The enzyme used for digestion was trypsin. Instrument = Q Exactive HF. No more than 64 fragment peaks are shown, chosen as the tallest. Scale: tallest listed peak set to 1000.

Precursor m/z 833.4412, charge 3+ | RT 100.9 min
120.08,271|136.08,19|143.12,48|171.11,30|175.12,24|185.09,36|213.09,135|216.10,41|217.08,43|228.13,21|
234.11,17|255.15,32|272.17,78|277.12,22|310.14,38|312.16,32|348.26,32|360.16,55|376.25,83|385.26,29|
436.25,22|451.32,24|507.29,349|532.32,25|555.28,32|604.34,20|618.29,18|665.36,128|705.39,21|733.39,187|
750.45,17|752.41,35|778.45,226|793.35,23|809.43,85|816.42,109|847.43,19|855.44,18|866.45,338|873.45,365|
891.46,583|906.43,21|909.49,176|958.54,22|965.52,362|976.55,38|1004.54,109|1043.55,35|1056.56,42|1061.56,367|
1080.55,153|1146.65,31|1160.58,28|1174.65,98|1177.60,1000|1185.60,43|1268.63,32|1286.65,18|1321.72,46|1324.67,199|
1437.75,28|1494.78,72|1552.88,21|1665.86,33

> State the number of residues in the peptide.
Its length is 21 residues.

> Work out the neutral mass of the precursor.
Neutral mass: 2497.302 Da; formula: (m/z − 1.00728) × 3.

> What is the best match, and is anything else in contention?
[TMTpro]-AMPETGIGLFPDVGGGYFLPR
Reliability: 0.99

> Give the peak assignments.
120.08 immonium F; 136.08 immonium Y; 143.12 int(GI-CO); 171.11 int(GI); 175.12 y1; 185.09 int(PD-CO); 213.09 int(PD); 228.13 int(GIG); 255.15 y2-NH3; 272.17 y2; 312.16 int(PDV); 348.26 a1; 360.16 int(FPD); 376.25 b1; 385.26 y3; 507.29 b2; 532.32 y4; 555.28 int(PETGIG); 604.34 b3; 705.39 a4; 733.39 b4; 752.41 y6; 809.43 y7; 816.42 b5-H2O; 866.45 y8; 873.45 b6-H2O; 891.46 b6; 965.52 y9; 976.55 a7; 1004.54 b7; 1043.55 b8-H2O; 1061.56 b8; 1080.55 y10; 1146.65 a9; 1160.58 y11-NH3; 1174.65 b9; 1177.60 y11; 1321.72 b10; 1324.67 y12; 1437.75 y13; 1494.78 y14

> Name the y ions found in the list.
y1, y2, y3, y4, y6, y7, y8, y9, y10, y11, y12, y13 and y14.

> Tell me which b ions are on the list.
b1, b2, b3, b4, b6, b7, b8, b9 and b10.